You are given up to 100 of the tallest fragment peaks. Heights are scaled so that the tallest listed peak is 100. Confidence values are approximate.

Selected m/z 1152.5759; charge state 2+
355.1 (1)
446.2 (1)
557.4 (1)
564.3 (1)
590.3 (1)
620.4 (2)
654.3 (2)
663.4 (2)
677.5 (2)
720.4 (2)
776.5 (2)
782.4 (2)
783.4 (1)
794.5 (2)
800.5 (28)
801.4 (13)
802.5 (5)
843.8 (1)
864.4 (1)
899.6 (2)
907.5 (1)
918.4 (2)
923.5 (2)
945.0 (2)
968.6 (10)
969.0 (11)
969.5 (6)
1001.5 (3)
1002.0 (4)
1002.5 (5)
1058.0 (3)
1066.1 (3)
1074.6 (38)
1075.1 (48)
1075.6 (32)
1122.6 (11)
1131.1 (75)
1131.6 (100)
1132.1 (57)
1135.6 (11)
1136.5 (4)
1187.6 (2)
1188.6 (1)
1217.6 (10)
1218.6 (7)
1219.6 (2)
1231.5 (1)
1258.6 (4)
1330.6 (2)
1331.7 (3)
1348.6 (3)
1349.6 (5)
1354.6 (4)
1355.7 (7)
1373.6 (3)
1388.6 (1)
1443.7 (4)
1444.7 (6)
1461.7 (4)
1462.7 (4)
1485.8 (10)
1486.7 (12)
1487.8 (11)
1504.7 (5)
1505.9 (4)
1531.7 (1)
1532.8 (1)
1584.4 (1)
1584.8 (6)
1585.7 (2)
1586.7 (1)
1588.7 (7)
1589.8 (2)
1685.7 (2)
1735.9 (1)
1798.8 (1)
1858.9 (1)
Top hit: (carb)-IPDTHLVMHGSSSVPQEWLK
ID confidence: fair
Precursor neutral mass: 2303.137 Da
Interpreted peaks: b6 at 720.4, y6 at 800.5, y16^2 at 918.4, y8-H2O or y17^2 at 968.6, y19^2 at 1074.6, y11 at 1217.6, y11+i at 1218.6, y12 at 1354.6, y13 at 1485.8, b14-H2O at 1486.7, b14-H2O+i at 1487.8, b14 at 1504.7, b14+i at 1505.9, y14 at 1584.8, y14+i at 1585.7, b17 at 1858.9

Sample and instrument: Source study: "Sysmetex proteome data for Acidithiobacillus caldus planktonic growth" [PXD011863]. The specimen is from Acidithiobacillus caldus. Conditions of this sample: material: planktonic cells. The proteins underwent trypsin digestion. Instrument for these spectra: LTQ Orbitrap Elite. Fragments were measured at unit resolution, so match them within 0.5 m/z.